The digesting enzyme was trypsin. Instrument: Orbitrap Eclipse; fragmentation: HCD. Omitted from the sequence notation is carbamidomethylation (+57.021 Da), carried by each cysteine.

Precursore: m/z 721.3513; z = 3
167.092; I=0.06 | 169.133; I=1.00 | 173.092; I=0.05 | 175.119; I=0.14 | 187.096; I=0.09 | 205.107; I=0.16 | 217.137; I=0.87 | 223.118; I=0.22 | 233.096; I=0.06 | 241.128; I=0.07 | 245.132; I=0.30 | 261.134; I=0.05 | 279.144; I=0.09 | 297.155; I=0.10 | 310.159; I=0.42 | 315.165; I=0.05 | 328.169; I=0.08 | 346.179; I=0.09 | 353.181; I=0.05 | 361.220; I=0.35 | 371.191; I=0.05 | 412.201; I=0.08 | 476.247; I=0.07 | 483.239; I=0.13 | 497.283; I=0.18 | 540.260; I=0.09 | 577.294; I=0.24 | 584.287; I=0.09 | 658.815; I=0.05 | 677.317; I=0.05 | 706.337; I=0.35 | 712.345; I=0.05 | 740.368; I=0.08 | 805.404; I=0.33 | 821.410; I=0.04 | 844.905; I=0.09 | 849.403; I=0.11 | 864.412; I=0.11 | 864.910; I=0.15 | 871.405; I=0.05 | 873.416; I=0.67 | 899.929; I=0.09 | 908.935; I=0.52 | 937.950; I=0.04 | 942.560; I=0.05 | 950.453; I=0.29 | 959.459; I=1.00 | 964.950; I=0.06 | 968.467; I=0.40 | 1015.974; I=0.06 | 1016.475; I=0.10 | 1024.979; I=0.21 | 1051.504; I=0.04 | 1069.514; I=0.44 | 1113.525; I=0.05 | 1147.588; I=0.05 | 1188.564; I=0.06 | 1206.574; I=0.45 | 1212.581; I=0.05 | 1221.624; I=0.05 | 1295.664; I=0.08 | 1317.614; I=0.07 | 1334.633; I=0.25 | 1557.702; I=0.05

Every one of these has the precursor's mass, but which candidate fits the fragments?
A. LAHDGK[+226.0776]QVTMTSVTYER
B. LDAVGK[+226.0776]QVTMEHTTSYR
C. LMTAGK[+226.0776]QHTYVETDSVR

Candidate C.

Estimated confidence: high, 90%
What each peak is: y15++ at 959.459, a2 at 217.137, y13++ at 873.416, y14++ at 908.935, y10 at 1206.574, y9 at 1069.514, y8 at 968.467, y6 at 706.337, y3 at 361.220, y7 at 805.404, b2 at 245.132, y8-H2O at 950.453, y11 at 1334.633, y5 at 577.294, y16++ at 1024.979, y13-NH3++ at 864.910, y1 at 175.119, internal K[+226.0776]Q at 483.239, y13-H2O++ at 864.412, y16-NH3++ at 1016.475, y14-H2O++ at 899.929, b3 at 346.179, internal GK[+226.0776]Q at 540.260, internal TAGK[+226.0776] at 584.287, y12++ at 844.905, internal GK[+226.0776] at 412.201, b3-H2O at 328.169, y4 at 476.247, y11-NH3 at 1317.614, y10-H2O at 1188.564, y16-H2O++ at 1015.974, internal MT at 233.096, y11-H2O++ at 658.815, internal TA at 173.092, internal GK[+226.0776]QH at 677.317, y9-H2O at 1051.504